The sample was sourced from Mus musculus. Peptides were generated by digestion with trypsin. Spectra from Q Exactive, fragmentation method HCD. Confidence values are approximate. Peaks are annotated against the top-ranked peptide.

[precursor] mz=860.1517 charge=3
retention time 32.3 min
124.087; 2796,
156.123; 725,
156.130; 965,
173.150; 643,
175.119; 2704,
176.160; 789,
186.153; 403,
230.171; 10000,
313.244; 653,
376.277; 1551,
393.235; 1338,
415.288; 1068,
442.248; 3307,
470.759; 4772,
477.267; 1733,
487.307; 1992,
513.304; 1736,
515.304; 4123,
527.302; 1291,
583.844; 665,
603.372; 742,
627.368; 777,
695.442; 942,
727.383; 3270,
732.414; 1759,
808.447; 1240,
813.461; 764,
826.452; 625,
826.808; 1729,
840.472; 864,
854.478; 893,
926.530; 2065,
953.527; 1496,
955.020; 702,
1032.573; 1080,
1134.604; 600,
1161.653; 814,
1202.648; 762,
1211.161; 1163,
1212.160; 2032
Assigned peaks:
mz,ion
175.12,y1
230.17,whole tag
477.27,y5(2+)
487.31,a2
515.30,b2
695.44,y3
727.38,b4
808.45,b5-H2O
813.46,b10(2+)
826.45,b5
854.48,precursor-NH3(3+)
926.53,y11(2+)
953.53,y5
1032.57,y13(2+)
Call: [TMT6plex]-GK[Succinyl]PDVVVK[TMT6plex]EDEEYK[TMT6plex]R (toss-up, 40%); alternatively anything else (toss-up, 60%)
Neutral mass: 2577.433 Da